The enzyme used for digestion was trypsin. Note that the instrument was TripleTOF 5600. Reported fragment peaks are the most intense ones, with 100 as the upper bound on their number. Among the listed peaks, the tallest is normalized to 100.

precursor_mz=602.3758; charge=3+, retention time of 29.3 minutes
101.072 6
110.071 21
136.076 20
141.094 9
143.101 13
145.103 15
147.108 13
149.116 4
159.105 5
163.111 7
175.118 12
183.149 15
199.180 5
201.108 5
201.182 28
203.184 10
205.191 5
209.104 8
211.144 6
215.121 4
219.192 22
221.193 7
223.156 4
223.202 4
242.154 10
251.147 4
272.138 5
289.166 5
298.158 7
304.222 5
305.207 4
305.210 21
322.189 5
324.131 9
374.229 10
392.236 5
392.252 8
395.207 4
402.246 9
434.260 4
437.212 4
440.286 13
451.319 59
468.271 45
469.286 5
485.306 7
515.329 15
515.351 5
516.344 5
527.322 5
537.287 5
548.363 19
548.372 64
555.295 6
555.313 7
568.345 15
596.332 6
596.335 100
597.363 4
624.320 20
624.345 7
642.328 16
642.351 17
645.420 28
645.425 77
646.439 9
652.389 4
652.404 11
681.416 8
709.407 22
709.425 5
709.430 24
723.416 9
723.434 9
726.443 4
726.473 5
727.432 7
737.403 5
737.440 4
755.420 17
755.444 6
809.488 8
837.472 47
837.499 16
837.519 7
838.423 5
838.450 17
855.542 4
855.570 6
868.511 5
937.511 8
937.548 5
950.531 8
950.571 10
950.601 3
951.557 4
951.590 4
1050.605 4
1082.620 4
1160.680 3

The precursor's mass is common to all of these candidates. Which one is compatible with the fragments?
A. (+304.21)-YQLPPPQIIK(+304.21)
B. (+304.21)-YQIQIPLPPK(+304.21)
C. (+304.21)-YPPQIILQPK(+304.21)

B ((+304.21)-YQIQIPLPPK(+304.21)).

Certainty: secure
Identified fragments:
m/z 451.319: y1
m/z 548.372: y2
m/z 645.425: y3
m/z 855.570: y5
m/z 468.271: b1
m/z 596.335: b2
m/z 709.425: b3
m/z 837.472: b4
m/z 950.571: b5
m/z 1160.680: b7
m/z 440.286: a1
m/z 568.345: a2
m/z 681.416: a3
m/z 809.488: a4
m/z 101.072: Q immonium
m/z 136.076: Y immonium